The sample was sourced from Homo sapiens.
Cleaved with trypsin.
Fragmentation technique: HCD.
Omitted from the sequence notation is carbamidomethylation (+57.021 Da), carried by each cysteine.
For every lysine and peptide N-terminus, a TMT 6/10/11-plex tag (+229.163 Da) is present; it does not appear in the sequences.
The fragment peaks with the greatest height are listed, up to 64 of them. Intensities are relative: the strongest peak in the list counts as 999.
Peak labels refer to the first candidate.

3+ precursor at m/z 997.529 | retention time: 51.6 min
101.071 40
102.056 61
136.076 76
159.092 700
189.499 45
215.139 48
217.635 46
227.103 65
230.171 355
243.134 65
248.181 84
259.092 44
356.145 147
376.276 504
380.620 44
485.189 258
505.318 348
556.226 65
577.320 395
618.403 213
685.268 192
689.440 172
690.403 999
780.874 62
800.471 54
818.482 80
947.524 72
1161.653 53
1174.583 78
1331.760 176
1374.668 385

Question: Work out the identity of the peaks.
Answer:
102.06: Imm-E
159.09: Imm-W
215.14: int. LT
227.10: int. PE
230.17: whole tag
243.13: int. LE
259.09: int. EE
356.15: int. PEE
376.28: y1
485.19: int. PEEE
505.32: y2
556.23: int. PEEEA
577.32: b3
618.40: y3
685.27: int. PEEEAE
689.44: y4
690.40: b4
800.47: y5-H2O
818.48: y5
947.52: y6
1161.65: y8
1174.58: b8
1331.76: y10
1374.67: b10

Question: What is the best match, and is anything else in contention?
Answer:
1) EFAIPEEEAEWVGLTLEEAIEK (99%)